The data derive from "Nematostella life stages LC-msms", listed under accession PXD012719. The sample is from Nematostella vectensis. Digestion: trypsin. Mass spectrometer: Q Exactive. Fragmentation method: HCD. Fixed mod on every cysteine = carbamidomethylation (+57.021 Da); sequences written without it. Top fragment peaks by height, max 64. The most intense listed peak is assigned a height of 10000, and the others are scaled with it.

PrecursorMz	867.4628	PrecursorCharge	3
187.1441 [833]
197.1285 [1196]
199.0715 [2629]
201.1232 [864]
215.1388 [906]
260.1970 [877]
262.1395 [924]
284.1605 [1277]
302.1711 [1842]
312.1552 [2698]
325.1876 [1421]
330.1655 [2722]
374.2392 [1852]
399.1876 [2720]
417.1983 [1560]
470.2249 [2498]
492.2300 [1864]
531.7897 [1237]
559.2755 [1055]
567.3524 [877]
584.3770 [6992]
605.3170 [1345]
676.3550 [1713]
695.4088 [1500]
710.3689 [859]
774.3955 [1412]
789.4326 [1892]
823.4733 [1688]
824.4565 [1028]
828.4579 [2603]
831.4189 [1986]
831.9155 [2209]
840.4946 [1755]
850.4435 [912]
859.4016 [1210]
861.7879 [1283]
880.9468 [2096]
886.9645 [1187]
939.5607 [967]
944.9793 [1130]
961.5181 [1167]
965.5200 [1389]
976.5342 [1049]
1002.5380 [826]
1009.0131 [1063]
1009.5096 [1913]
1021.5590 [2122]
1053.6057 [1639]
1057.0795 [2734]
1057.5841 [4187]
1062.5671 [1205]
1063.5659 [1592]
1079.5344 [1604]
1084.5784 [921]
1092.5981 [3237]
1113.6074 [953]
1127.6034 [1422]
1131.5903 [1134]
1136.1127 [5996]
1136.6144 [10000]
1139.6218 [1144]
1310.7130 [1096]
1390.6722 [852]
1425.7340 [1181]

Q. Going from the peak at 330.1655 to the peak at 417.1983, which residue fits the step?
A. Taking the difference yields 87.0328, in agreement with serine (S), residue mass 87.0320.

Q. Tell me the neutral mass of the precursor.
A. That works out to 2599.367 Da: (m/z − 1.00728) × 3.

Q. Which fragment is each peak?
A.
  199.07 b2-H2O
  201.12 int. SL
  260.20 y2
  302.17 a3
  312.16 b3-H2O
  325.19 int. PLN
  330.17 b3
  374.24 y3
  399.19 b4-H2O
  417.20 b4
  470.22 b5-H2O
  531.79 b10^2
  559.28 b6
  567.35 y5-NH3
  584.38 y5
  695.41 y6-NH3
  774.40 b14^2
  823.47 y7-NH3
  824.46 y22^3
  828.46 b8
  831.42 b15^2
  831.92 b15^2 iso1
  840.49 y7
  861.79 parent-NH3^3
  880.95 b16^2
  886.96 y15^2
  939.56 y8
  944.98 b17^2
  1009.01 b18^2
  1009.51 b18^2 iso1
  1021.56 y17^2
  1053.61 y9
  1057.08 y18^2
  1057.58 y18^2 iso1
  1062.57 b10
  1063.57 b10 iso1
  1092.60 y19^2
  1127.60 y20-NH3^2
  1136.11 y20^2
  1136.61 y20^2 iso1
  1310.71 y11
  1425.73 y12

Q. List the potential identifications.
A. [+42.0106]-SSLSAAIRPHIDQENVQQPLNLK 0.99